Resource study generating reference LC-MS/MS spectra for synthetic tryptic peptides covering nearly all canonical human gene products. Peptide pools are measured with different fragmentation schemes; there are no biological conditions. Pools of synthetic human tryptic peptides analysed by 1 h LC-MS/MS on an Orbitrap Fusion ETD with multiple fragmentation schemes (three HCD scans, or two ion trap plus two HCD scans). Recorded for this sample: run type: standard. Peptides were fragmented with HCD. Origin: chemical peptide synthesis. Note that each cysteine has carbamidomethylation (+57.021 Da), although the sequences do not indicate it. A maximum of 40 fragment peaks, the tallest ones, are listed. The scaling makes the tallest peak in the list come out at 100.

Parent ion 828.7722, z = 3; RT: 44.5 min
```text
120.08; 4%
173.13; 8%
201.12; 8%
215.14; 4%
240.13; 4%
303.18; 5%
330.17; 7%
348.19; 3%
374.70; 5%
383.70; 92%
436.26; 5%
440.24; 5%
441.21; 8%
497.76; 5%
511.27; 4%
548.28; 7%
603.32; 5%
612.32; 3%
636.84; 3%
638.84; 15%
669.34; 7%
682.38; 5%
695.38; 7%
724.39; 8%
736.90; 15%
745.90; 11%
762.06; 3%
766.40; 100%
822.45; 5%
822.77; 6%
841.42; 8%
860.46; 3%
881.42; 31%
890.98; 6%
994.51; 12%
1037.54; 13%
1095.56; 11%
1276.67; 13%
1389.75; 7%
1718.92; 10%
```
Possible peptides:
#1 SLFQDIHPVPAALTLDPGTAHQR [0.99]
Mods: none
Elemental formula: C111H174N32O33
Theoretical neutral mass: 2483.2921 Da
Observed mass: 2483.295 Da
Order not shown by the fragments: S1-L2, Q4-I6, P8-V9, P10-A11, Q22-R23
Annotated peaks: y2 +QR at 303.18, y3 +H at 440.24, y4 +A at 511.27, y5 +T at 612.32, y6 +G at 669.34, y7 +P at 766.40, y7++ at 383.70, y8 +D at 881.42, y8++ at 441.21, y9 +L at 994.51, y9++ at 497.76, y10 +T at 1095.56, y10++ at 548.28, y14++ at 724.39, y16++ +PV at 822.45, y17++ +H at 890.98, y21+++ at 762.06, b2 +SL at 201.12, b3 +F at 348.19, b7 at 841.42, b9 +PV at 1037.54, b11++ +PA at 603.32, b12 +A at 1276.67, b12++ at 638.84, b13 +L at 1389.75, b13++ at 695.38, b14++ +T at 745.90, b16 +LD at 1718.92, y7-H2O++ at 374.70, b14-H2O++ at 736.90, a2 at 173.13, prec-H2O+++ at 822.77, int LT at 215.14, int PAA at 240.13, int TLD at 330.17, int PVPAA at 436.26, immonium F at 120.08